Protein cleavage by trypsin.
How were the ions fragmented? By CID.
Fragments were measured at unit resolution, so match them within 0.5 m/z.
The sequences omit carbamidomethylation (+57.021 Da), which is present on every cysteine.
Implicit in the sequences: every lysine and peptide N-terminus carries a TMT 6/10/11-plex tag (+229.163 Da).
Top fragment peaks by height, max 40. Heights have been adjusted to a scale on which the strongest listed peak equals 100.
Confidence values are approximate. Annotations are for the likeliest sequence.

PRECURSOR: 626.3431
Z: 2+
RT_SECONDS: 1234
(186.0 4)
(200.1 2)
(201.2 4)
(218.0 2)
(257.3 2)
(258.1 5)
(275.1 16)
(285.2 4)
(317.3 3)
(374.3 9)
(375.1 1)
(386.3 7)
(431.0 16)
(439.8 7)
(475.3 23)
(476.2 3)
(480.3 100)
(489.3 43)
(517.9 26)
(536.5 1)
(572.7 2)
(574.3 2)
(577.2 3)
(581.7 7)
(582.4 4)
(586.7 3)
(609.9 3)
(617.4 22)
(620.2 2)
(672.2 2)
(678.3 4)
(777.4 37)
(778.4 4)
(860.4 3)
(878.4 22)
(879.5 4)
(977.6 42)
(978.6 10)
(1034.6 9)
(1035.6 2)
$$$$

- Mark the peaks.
  y2-H2O at 200.1, y2-NH3 at 201.2, y2 at 218.0, y3-NH3 at 258.1, y3 at 275.1, b1 at 317.3, y4 at 374.3, y4 13C at 375.1, a2 at 386.3, y5 at 475.3, y5 13C at 476.2, b3 at 577.2, prec-H2O²⁺ at 617.4, b4 at 678.3, b5 at 777.4, b5 13C at 778.4, b6-H2O at 860.4, b6 at 878.4, b6 13C at 879.5, b7 at 977.6, b7 13C at 978.6, b8 at 1034.6, b8 13C at 1035.6

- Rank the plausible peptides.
  SPYTVTVGQA
Reliability: 99%

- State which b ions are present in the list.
  b1, b3, b4, b5, b6, b7 and b8.

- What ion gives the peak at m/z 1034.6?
  The annotation at m/z 1034.6 is b8, which stands for the first 8 residues (SPYTVTVG), charge 1+.